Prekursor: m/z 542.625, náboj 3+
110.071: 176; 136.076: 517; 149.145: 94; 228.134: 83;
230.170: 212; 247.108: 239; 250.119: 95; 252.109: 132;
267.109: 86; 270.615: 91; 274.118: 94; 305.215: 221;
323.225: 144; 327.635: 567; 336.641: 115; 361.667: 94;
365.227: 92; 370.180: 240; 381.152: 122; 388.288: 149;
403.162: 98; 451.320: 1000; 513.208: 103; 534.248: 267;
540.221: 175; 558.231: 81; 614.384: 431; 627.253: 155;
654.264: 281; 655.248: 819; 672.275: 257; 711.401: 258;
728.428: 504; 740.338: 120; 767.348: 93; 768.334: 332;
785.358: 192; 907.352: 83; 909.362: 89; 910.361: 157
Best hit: QYEHNIINYK[+304.2071] (0.99)
Modified residues: a TMTpro tag on K10
Calculated monoisotopic mass: 1624.8534 Da
Bonds covered: 6 of 9
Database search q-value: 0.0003
Annotation: 451.320 is y1 | 655.248 is b5-NH3 | 327.635 is b5-H2O++ | 136.076 is Y immonium | 728.428 is y3 | 614.384 is y2 | 768.334 is b6-NH3 | 654.264 is b5-H2O | 711.401 is y3-NH3 | 672.275 is b5 | 305.215 is cleaved tag | 785.358 is b6 | 110.071 is H immonium | 540.221 is b4-H2O | 252.109 is int HN | 381.152 is int EHN | 336.641 is b5++ | 403.162 is b3-H2O | 274.118 is b2-H2O | 767.348 is b6-H2O | 270.615 is b4-H2O++ | 267.109 is int EH | 228.134 is int NI | 558.231 is b4

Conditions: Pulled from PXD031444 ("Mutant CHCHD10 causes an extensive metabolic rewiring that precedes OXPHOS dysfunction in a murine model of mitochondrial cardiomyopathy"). Biological source: Mus musculus. Sample conditions: material: heart. Protein cleavage by trypsin. Fragmentation was carried out by HCD, with Orbitrap Fusion Lumos as the instrument.